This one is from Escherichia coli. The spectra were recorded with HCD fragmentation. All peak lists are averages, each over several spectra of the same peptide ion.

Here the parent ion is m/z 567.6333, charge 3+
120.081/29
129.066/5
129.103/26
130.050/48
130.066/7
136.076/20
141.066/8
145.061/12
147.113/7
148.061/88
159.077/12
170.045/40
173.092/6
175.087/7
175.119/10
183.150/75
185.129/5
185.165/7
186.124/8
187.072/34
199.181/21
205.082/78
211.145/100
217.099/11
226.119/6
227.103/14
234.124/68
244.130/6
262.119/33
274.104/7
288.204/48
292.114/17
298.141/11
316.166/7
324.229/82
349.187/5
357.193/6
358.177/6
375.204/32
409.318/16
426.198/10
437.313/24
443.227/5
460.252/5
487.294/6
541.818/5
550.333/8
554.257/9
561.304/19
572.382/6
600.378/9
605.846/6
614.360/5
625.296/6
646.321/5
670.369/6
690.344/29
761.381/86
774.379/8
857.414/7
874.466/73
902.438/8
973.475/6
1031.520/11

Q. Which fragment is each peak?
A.
y1 +E 148.061
y2 +G 205.082
y3 +S 292.114
b2 +PL 211.145
b3 +L 324.229
b4 +I 437.313
b5 +Y 600.378
b10(2+) 541.818
b11(2+) +Q 605.846
y1-H2O 130.050
y2-H2O 187.072
y3-H2O 274.104
a2 183.150
a4 409.318
a5 572.382
internal-AS-H2O 141.066
internal-SG 145.061
internal-AS 159.077
internal-GK 186.124
internal-PE 227.103
internal-PEA 298.141
internal-YGK 349.187
internal-PEAQ 426.198
internal-PEAQQ 554.257
internal-PEAQQA 625.296
imm Y 136.076

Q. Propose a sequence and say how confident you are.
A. PLLIYGKPEAQQASGE (confidence 99%)

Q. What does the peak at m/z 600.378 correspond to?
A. The ion at m/z 600.378 is b5, corresponding to the first 5 residues (PLLIY), charge 1+.

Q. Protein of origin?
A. ATP-dependent Clp protease ATP-binding subunit ClpX (clpX, P0A6H1), residues 409 to 424.